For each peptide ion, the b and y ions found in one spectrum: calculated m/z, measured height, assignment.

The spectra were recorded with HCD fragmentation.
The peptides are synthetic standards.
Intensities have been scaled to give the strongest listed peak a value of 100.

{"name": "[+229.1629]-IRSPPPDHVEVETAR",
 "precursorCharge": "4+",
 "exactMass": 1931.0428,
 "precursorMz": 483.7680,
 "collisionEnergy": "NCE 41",
 "Mz": [496.790, 704.357, 575.315, 390.750, 565.319, 175.119, 347.204, 476.246, 250.181, 377.215, 803.426, 992.573, 342.224, 439.276, 293.697, 246.156, 343.254, 499.355, 586.387, 453.252, 625.312, 940.485],
 "intensity": [100, 22, 15, 12, 12, 11, 8, 8, 6, 6, 6, 5, 4, 4, 3, 2, 2, 2, 2, 1, 1, 1],
 "ann": ["b_7++", "y_6", "y_5", "b_5++", "b_8++", "y_1", "y_3", "y_4", "b_2++", "b_8+++", "y_7", "b_7", "b_4++", "b_6++", "b_3++", "y_2", "b_1", "b_2", "b_3", "b_10+++", "y_11++", "y_8"]}

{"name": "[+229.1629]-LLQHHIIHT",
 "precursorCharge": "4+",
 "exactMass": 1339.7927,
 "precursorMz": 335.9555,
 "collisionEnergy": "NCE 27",
 "Mz": [343.254, 456.338, 257.124, 370.208, 721.456, 429.761, 379.209, 620.352, 584.397, 120.066, 483.293, 486.303, 310.679, 542.845, 499.780, 858.515],
 "intensity": [100, 18, 16, 14, 14, 11, 9, 9, 8, 6, 6, 6, 3, 2, 1, 1],
 "ann": ["b_1", "b_2", "y_2", "y_3", "b_4", "b_5++", "y_6++", "y_5", "b_3", "y_1", "y_4", "b_6++", "y_5++", "b_7++", "y_8++", "b_5"]}

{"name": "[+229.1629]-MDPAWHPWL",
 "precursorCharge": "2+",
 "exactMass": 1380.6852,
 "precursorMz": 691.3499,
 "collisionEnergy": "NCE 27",
 "Mz": [415.234, 967.466, 476.238, 830.407, 484.237, 625.803, 906.462, 318.181, 532.763, 644.328, 552.293, 361.211, 738.372],
 "intensity": [100, 89, 51, 41, 30, 22, 18, 12, 12, 9, 7, 1, 1],
 "ann": ["y_3", "b_6", "b_2", "b_5", "b_6++", "b_8++", "y_7", "y_2", "b_7++", "b_4", "y_4", "b_1", "y_5"]}

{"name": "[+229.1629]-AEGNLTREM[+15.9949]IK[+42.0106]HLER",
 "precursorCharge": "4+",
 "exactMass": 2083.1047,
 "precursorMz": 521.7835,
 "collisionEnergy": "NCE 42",
 "Mz": [417.246, 554.305, 175.119, 277.656, 304.162, 601.314, 550.799, 487.271, 430.250, 301.207, 724.410, 486.277, 624.316, 362.709, 714.398, 419.251, 680.858, 815.446, 495.273, 533.287, 552.295, 557.290, 685.864, 765.911, 837.494],
 "intensity": [100, 93, 87, 48, 44, 41, 32, 31, 29, 27, 17, 16, 15, 11, 7, 6, 5, 3, 2, 2, 2, 2, 2, 2, 2],
 "ann": ["y_3", "y_4", "y_1", "y_4++", "y_2", "b_4", "b_8++", "b_3", "b_2", "b_1", "y_5", "b_7++", "b_9++", "y_5++", "b_5", "y_6++", "b_10++", "b_6", "y_11+++", "y_12+++", "y_13+++", "y_8++", "y_10++", "b_11++", "y_6"]}

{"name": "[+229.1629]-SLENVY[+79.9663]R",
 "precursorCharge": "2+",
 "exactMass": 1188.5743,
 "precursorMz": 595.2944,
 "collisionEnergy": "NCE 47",
 "Mz": [175.119, 673.372, 559.329, 317.202, 430.286, 631.260, 418.149, 517.217, 772.440, 873.387, 760.303],
 "intensity": [100, 73, 71, 56, 41, 20, 18, 10, 8, 5, 4],
 "ann": ["y_1", "b_4", "b_3", "b_1", "b_2", "y_4", "y_2", "y_3", "b_5", "y_6", "y_5"]}

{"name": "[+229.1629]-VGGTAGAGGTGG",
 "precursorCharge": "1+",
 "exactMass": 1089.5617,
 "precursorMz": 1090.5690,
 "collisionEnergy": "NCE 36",
 "Mz": [672.388, 544.329, 329.239, 615.366, 743.425, 443.282, 386.260, 800.446, 857.468, 958.516, 1015.537, 762.338],
 "intensity": [100, 85, 69, 59, 49, 42, 37, 34, 25, 12, 8, 6],
 "ann": ["b_6", "b_4", "b_1", "b_5", "b_7", "b_3", "b_2", "b_8", "b_9", "b_10", "b_11", "y_11"]}

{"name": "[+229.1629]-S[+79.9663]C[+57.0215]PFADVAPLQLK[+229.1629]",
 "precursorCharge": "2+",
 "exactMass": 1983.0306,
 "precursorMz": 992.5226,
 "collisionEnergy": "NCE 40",
 "Mz": [827.555, 376.276, 489.360, 898.592, 617.418, 397.169, 997.661, 987.384, 1112.688, 1427.846, 730.502, 801.320, 557.199, 1157.490, 1183.725, 872.357, 1086.453],
 "intensity": [100, 80, 47, 33, 29, 27, 16, 15, 8, 8, 7, 7, 5, 5, 5, 4, 3],
 "ann": ["y_5", "y_1", "y_2", "y_6", "y_3", "b_1", "y_7", "b_6", "y_8", "y_11", "y_4", "b_4", "b_2", "b_8", "y_9", "b_5", "b_7"]}

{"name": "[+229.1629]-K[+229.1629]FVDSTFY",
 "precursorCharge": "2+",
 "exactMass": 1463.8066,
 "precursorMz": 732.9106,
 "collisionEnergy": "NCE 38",
 "Mz": [474.800, 568.839, 518.316, 642.374, 329.150, 587.428, 948.592, 182.081, 1035.624, 734.497, 833.565, 1136.672],
 "intensity": [100, 44, 34, 12, 11, 9, 9, 7, 6, 4, 4, 4],
 "ann": ["b_4++", "b_6++", "b_5++", "b_7++", "y_2", "b_1", "b_4", "y_1", "b_5", "b_2", "b_3", "b_6"]}